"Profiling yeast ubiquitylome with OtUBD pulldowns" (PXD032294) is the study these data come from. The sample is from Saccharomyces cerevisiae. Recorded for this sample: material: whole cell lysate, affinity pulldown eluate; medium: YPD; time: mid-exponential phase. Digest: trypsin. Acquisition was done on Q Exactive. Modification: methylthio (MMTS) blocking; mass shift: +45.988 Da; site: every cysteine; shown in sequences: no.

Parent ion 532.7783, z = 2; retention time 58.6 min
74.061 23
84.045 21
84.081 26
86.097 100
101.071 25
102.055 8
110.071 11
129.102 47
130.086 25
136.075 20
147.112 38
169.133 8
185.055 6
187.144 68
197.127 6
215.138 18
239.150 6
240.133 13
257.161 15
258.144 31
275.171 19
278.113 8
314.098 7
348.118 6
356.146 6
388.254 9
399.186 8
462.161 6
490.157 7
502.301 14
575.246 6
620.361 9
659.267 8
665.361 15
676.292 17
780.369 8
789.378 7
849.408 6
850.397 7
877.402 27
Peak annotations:
- 74.061: T immonium
- 84.045: E-H2O immonium
- 84.081: K-NH3 immonium
- 86.097: L/I immonium
- 102.055: E immonium
- 129.102: y1-H2O
- 130.086: y1-NH3
- 147.112: y1
- 185.055: b2-H2O
- 314.098: b3-H2O
- 620.361: y6
Putative peptide: DSEITAISTK (confidence 0.60) / something unlisted (confidence 0.40)
Measured neutral mass: 1063.542 Da